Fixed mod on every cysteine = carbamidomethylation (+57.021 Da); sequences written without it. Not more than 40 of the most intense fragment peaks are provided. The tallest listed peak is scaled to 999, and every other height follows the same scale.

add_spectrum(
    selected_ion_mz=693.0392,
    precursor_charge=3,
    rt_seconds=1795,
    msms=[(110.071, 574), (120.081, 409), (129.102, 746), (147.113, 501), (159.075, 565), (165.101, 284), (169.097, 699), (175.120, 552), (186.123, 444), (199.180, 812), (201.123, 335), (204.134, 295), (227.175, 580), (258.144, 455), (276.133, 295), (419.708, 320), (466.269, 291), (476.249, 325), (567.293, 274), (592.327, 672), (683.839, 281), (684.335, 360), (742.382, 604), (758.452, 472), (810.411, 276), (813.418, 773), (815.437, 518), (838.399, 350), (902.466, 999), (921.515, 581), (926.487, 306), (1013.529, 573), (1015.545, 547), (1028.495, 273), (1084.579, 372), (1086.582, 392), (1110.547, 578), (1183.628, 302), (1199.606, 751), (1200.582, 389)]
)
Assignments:
y1	147.113
y2	204.134
y7	742.382
y8	813.418
y9	926.487
y10	1013.529
b2	159.075
b3	258.144
b8	838.399
b8(2+)	419.708
b9(2+)	476.249
y1-H2O	129.102
b11-H2O(2+)	567.293
a8	810.411
Imm-H	110.071
Peptide call: SAVADKHELLSLASSNHLGK, 99%
PTMs: none
Elemental formula: C89H149N27O30
Theoretical neutral mass: 2076.0964 Da
Error: -0.3 ppm
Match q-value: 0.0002
Protein match: Eukaryotic translation initiation factor 3 subunit H (EIF3H, Q56JZ5)
Species: Bos taurus
Residues the ladder does not order: S1-A2, A4-E8, S14-L18
Apparently also in the isolation window: GKDYYQTLGLAR/2 at m/z 692.86, with y1 175.120, b2 186.123, y7 758.452, y8 921.515, y9 1084.579, y10 1199.606

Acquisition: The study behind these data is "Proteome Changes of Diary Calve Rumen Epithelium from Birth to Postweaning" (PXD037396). The material is from Bos taurus. Recorded for this sample: strain: Holstein; material: rumen epithelium. Proteins were proteolysed with trypsin. The instrument was Q Exactive HF, and the fragmentation method was HCD.